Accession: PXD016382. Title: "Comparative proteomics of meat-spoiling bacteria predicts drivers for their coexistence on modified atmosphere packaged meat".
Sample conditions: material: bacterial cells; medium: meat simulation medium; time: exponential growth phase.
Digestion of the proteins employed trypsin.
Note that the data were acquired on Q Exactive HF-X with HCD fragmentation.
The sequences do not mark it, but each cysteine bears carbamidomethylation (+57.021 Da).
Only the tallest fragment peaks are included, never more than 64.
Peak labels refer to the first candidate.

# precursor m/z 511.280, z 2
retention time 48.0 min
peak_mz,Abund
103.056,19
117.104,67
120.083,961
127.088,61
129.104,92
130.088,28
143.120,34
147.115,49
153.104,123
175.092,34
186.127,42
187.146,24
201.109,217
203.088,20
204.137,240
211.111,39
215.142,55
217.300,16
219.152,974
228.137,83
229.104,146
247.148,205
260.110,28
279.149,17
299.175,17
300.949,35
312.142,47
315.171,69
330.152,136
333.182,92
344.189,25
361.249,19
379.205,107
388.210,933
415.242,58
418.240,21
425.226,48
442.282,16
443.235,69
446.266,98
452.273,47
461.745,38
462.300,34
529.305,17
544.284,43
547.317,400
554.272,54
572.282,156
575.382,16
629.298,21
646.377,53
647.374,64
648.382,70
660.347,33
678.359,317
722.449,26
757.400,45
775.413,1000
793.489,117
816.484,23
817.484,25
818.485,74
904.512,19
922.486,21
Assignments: y1 (147.115) | y2 (204.137) | y3 (333.182) | y4 (446.266) | y5 (547.317) | y6 (678.359) | y7 (775.413) | y7 2+ (388.210) | y8 (922.486) | y8 2+ (461.745) | b2 (247.148) | y1-H2O (129.104) | y1-NH3 (130.088) | y2-H2O (186.127) | y3-H2O (315.171) | y5-H2O (529.305) | y6-H2O (660.347) | y7-H2O (757.400) | y7-H2O 2+ (379.205) | a2 (219.152) | internal TL-CO (187.146) | internal PM-CO (201.109) | internal TL (215.142) | internal PM (229.104) | internal PMT-H2O (312.142) | internal PMT (330.152) | internal TLE (344.189) | internal PMTLE (572.282) | imm. F (120.083)
Likeliest peptide: VFPMTLEGK, secure
Modifications: none
Calculated monoisotopic mass: 1020.5314 Da
Matched intensity: 81%
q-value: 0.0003
From protein: Transcription elongation factor GreA (greA, A0A1D2L036)
Observed mass: 1020.545 Da
Looks chimeric with: VQAFITLTK (2+, m/z 510.82): b2 (228.137) | b3 (299.175) | y3 (361.249) | y4 (462.300) | y5 (575.382) | y7 (793.489)